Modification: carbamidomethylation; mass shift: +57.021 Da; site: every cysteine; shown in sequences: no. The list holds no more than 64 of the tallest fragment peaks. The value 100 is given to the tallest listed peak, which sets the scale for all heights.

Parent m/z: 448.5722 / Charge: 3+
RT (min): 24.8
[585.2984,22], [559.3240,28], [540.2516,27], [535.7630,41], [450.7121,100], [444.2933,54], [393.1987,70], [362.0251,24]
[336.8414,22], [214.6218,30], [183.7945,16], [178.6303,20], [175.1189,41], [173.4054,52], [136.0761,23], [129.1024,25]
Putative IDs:
  RRDELN[+0.9840]DLGVR - 98%
Modified residues: deamidation on N6; Formula: C54H94N20O20; Precursor mass error: -0.4 ppm; Cleavages seen: 5 of 10; Organism: Ferrimicrobium acidiphilum; Neutral mass: 1342.695 Da; Order taken from the database: R1-D3, E4-N6, L8-G9
Identified fragments:
[585.2984,22] (b10++), [559.3240,28] (y5), [540.2516,27] (b4-NH3), [535.7630,41] (b9++), [450.7121,100] (b7++), [444.2933,54] (y4), [393.1987,70] (b6++), [362.0251,24] (none)
[336.8414,22] (none), [214.6218,30] (b3++), [183.7945,16] (none), [178.6303,20] (none), [175.1189,41] (y1), [173.4054,52] (none), [136.0761,23] (none), [129.1024,25] (none)

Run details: In terms of species, the sample is from Ferrimicrobium acidiphilum DSM 19497. Sample conditions: strain: DSM 19497; material: cells. Proteolysis was carried out with trypsin. Fragmentation by HCD; spectra measured on Orbitrap Fusion.